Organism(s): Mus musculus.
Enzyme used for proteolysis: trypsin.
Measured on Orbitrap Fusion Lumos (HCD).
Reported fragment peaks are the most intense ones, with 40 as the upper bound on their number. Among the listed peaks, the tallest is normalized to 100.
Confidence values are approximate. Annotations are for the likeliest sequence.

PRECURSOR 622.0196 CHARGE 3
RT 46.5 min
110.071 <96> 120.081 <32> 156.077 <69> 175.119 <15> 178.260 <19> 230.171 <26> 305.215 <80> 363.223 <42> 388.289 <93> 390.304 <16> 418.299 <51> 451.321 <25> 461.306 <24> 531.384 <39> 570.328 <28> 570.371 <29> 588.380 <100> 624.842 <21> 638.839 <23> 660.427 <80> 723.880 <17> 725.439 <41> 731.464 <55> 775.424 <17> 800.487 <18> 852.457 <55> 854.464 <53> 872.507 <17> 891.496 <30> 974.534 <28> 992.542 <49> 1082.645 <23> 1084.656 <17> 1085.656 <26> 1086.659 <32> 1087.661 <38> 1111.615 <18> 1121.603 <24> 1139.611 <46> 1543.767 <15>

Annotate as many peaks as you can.
156.077: y1 | 588.380: y2 | 725.439: y3 | 363.223: y3^2 | 872.507: y4 | 723.880: y9^2 | 418.299: b1 | 531.384: b2 | 660.427: b3 | 731.464: b4 | 891.496: b5 | 992.542: b6 | 1139.611: b7 | 638.839: b8^2 | 570.371: y2-H2O | 974.534: b6-H2O | 1121.603: b7-H2O | 390.304: a1 | 1111.615: a7 | 110.071: H immonium | 120.081: F immonium | 305.215: tag ion

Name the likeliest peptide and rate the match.
[+304.2071]-LLEAC[+57.0215]TFHK[+304.2071]H (confident)

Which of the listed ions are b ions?
b1, b2, b3, b4, b5, b6, b7 and b8.

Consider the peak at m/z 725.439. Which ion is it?
Identity of m/z 725.439: y3 - the last 3 residues (HKH), charge 1+.

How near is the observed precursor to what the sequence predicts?
The theoretical m/z is 622.0180, which gives an error of +2.5 ppm.

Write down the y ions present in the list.
y1, y2, y3, y4 and y9.